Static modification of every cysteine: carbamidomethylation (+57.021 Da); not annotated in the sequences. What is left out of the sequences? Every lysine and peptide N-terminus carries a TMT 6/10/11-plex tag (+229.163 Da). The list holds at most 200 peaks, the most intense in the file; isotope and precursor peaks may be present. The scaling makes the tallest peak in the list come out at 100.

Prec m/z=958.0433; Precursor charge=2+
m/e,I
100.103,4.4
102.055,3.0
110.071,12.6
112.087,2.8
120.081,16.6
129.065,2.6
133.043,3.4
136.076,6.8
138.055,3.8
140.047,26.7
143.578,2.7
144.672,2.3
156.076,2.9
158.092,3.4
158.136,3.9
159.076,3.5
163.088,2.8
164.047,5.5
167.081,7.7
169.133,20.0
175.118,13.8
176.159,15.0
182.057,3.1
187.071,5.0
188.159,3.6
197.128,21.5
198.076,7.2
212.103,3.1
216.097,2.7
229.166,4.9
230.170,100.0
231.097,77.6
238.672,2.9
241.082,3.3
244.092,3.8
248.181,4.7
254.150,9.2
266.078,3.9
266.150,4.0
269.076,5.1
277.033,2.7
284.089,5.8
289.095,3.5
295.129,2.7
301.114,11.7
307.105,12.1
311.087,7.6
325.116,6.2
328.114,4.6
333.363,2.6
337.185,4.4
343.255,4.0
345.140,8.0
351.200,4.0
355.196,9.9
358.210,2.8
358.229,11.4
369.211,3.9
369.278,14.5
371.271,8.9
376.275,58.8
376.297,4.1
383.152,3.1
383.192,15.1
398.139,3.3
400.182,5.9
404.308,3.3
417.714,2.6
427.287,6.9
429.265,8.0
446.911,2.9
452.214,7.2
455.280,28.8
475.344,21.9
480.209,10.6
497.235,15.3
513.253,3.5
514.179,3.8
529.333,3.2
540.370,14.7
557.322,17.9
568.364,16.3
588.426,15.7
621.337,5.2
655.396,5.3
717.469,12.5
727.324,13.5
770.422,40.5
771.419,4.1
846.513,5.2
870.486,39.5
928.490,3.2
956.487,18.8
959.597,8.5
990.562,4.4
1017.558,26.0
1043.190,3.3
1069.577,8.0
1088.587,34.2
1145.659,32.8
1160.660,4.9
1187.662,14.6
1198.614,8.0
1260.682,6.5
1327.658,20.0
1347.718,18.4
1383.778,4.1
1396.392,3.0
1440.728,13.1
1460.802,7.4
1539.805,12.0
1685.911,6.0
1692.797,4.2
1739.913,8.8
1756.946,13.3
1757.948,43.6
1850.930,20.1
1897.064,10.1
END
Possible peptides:
1. PQISDGELEEIVK (99%)
Elemental formula: C79[13C]8H145N17[15N]2O28 | Calculated mass: 1914.0716 Da | Mass error: +0.3 ppm | Share of listed intensity explained: 35% | Bond coverage: 9 of 12 | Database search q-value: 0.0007 | Taxon: Nematostella vectensis | Precursor neutral mass: 1914.072 Da | Residues whose order the peaks leave open: P1-Q2, G6-L8
Peak assignments:
102.055,imm E
230.170,whole tag
376.275,y1
427.287,a2
455.280,b2
475.344,y2
540.370,a3
568.364,b3
588.426,y3
655.396,b4
717.469,y4
770.422,b5
771.419,b5 M+1
846.513,y5
1069.577,b8
1145.659,y8
1198.614,b9
1260.682,y9
1327.658,b10
1347.718,y10
1440.728,b11
1460.802,y11
1539.805,b12

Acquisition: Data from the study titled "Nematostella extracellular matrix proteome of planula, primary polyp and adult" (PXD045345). This one is from Nematostella vectensis. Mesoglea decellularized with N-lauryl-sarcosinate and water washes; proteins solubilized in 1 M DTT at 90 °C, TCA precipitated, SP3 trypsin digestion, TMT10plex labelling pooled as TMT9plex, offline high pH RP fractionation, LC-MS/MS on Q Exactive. Sample details: material: decellularized mesoglea (extracellular matrix). The digesting enzyme was trypsin. MS used: Q Exactive.